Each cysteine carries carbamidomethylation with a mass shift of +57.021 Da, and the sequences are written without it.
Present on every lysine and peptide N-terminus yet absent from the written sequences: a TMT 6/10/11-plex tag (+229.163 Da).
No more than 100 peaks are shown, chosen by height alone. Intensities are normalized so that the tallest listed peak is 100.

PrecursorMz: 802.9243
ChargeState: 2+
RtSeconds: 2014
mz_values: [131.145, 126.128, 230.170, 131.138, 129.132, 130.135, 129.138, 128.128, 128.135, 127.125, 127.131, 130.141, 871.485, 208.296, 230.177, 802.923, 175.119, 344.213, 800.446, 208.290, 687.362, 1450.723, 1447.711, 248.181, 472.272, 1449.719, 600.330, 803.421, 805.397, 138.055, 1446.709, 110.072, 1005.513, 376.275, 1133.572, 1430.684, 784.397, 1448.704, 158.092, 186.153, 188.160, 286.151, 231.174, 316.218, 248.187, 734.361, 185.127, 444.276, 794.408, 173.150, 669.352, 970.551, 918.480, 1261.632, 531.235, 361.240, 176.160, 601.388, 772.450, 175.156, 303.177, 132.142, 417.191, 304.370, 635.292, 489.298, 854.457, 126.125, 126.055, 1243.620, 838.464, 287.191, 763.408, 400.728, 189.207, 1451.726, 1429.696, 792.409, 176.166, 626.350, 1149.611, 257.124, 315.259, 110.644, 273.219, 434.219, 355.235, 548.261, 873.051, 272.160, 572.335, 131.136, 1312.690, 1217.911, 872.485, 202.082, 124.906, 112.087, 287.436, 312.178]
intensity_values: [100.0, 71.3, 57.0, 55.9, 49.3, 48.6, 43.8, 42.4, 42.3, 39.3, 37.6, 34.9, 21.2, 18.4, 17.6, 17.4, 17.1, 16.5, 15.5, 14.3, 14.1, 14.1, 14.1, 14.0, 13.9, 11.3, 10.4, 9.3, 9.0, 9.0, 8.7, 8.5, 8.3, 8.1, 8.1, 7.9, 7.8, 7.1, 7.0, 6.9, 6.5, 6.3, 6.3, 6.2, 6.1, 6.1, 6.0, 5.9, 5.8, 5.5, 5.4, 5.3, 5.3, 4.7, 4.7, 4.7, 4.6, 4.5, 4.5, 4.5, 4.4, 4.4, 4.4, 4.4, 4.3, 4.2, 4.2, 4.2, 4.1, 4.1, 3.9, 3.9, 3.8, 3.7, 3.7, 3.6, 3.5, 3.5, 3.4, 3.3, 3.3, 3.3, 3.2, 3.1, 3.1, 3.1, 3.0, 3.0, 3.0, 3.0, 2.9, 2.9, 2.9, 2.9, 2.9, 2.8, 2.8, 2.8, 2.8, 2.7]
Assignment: NQQSLAVSNMGAR
Certainty: confident
Other possibilities: -
Mods: only the fixed ones; Formula: C62[13C]4H114N21[15N]O22S; Calculated monoisotopic mass: 1603.8303 Da; Bond coverage: 11 of 12; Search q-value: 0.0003; From protein: Tyrosine-protein phosphatase non-receptor type 9 (PTPN9, P43378); Residues: 489-501; Protein's organism: Homo sapiens; Observed mass: 1603.834 Da; Order not shown by the fragments: G11-A12
Peak assignments: 175.119 (y1 +R), 303.177 (y3 +GA), 434.219 (y4 +M), 548.261 (y5 +N), 635.292 (y6 +S), 734.361 (y7 +V), 805.397 (y8 +A), 918.480 (y9 +L), 1005.513 (y10 +S), 1133.572 (y11 +Q), 1261.632 (y12 +Q), 344.213 (b1 +N), 472.272 (b2 +Q), 600.330 (b3 +Q), 687.362 (b4 +S), 800.446 (b5 +L), 871.485 (b6 +A), 970.551 (b7 +V), 158.092 (y1-NH3), 286.151 (y3-NH3), 417.191 (y4-NH3), 531.235 (y5-NH3), 1243.620 (y12-H2O), 669.352 (b4-H2O), 854.457 (b6-NH3), 316.218 (a1), 444.276 (a2), 572.335 (a3), 772.450 (a5), 794.408 (precursor-NH3^2+), 802.923 (precursor^2+), 272.160 (internal SLA), 112.087 (imm R-NH3), 230.170 (tag ion), 126.125 (reporter ion), 126.128 (reporter ion), 127.125 (reporter ion), 127.131 (reporter ion), 128.128 (reporter ion), 128.135 (reporter ion), 129.132 (reporter ion), 129.138 (reporter ion), 130.135 (reporter ion), 130.141 (reporter ion), 131.136 (reporter ion), 131.138 (reporter ion), 131.145 (reporter ion), 132.142 (reporter ion iso1), 231.174 (tag ion iso1), 803.421 (precursor^2+ iso1), 872.485 (b6 iso1)

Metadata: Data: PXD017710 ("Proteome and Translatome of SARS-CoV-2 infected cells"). The material is from Homo sapiens. Experimental condition: run type: fraction series; material: cells; fraction: 5. Digestion: trypsin. Fragmentation was carried out by HCD, with Q Exactive HF as the instrument.